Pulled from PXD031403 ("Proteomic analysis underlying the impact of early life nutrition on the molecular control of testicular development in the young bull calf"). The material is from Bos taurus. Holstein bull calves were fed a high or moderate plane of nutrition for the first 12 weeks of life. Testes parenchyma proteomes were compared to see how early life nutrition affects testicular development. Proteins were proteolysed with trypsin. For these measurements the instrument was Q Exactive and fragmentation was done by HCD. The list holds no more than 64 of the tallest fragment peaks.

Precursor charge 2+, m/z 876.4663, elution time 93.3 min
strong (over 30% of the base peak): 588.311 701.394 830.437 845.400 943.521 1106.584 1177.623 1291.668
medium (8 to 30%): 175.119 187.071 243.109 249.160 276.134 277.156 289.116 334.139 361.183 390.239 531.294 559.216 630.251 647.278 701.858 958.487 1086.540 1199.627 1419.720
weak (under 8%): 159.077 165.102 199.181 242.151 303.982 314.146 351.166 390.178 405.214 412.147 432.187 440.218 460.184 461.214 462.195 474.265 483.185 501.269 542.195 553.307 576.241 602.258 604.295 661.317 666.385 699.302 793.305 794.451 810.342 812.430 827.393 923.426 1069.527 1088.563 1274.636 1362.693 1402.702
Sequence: LYLYLQLPSGPSTGDK (confidence 99%)
Elemental formula: C81H126N18O25; Calculated monoisotopic mass: 1750.9142 Da; Bond coverage: 8 of 15; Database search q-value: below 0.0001; Protein match: Regulatory factor X5 (RFX5, E1BGG6); Taxon: Bos taurus; Precursor neutral mass: 1750.918 Da; Order not fixed by the main ion series: L1-Y2, P8-S9, P11-K16
Fragment assignments: 845.400 -> y9 | 277.156 -> b2 | 390.239 -> b3 | 958.487 -> y10 | 249.160 -> a2 | 1199.627 -> y12 | 1086.540 -> y11 | 1069.527 -> y11-NH3 | 553.307 -> b4 | 794.451 -> b6 | 1362.693 -> y13 | 661.317 -> y7 | 666.385 -> b5 | 827.393 -> y9-H2O | 604.295 -> y6